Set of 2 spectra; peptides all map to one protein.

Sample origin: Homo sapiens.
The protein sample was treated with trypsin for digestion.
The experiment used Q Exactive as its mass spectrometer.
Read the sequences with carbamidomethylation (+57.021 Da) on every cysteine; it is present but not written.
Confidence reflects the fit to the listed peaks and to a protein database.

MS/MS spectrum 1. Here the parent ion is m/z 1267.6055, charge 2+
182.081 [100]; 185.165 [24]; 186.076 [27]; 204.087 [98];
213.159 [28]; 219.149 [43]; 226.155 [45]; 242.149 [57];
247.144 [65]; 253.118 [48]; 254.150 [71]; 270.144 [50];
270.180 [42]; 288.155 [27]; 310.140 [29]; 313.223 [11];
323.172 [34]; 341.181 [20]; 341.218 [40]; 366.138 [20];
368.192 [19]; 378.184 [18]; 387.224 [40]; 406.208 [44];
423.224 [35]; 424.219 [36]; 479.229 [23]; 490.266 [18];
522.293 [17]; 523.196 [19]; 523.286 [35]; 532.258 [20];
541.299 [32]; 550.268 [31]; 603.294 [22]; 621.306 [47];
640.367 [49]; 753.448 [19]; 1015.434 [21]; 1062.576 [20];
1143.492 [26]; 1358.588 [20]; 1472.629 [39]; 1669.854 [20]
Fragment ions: 182.08 [y1]; 254.15 [internal PGV]; 247.14 [b2]; 242.15 [internal LGA]; 270.14 [internal VST-H2O]; 253.12 [y2]; 621.31 [b6]; 219.15 [a2]; 270.18 [internal VLG]; 387.22 [internal VSTV]; 341.22 [internal VLGA]; 1472.63 [b13]; 423.22 [y4]; 541.30 [internal PGVSTV]; 550.27 [b5]; 310.14 [y3]; 213.16 [internal VL]; 288.16 [internal VST]; 1143.49 [b10]; 185.17 [internal VL-CO]; 479.23 [b4]; 603.29 [b6-H2O]; 1015.43 [b9]; 341.18 [internal PGVS]; 1062.58 [y11]; 1358.59 [b12]; 532.26 [b5-H2O]; 368.19 [internal NPGV]; 523.20 [internal SCFQ]; 378.18 [b3]; 522.29 [y5]
Match: FVMTAASCFQSQNPGVSTVVLGAY (very strong)

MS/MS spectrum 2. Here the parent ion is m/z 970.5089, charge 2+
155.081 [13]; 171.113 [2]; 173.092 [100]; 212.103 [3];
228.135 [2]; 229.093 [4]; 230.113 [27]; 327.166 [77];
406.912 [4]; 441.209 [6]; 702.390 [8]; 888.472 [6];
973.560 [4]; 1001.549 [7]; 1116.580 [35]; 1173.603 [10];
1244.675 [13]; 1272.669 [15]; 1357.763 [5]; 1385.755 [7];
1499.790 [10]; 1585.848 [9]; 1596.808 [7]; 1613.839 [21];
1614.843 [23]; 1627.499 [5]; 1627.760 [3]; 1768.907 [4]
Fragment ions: 173.09 [y2]; 327.17 [y4]; 1116.58 [b9]; 230.11 [y3]; 1614.84 [b14 iso1]; 1613.84 [b14]; 1272.67 [b11]; 155.08 [y2-H2O]; 1244.68 [a11]; 1499.79 [b13]; 1173.60 [b10]; 1585.85 [a14]; 702.39 [b6]; 1596.81 [b14-NH3]; 1001.55 [b8]; 1385.76 [b12]; 441.21 [y5]; 888.47 [b7]; 1357.76 [a12]; 973.56 [a8]; 229.09 [internal NN]; 212.10 [y3-H2O]; 228.14 [internal LN]; 171.11 [b2]
Match: VALFRDWIDGVLNNPGPG (very strong)

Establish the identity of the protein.
Azurocidin (AZU1, P20160).

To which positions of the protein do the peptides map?
FVMTAASCFQSQNPGVSTVVLGAY (61-84), VALFRDWIDGVLNNPGPG (232-249).

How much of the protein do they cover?
42 of 251 residues covered (17%).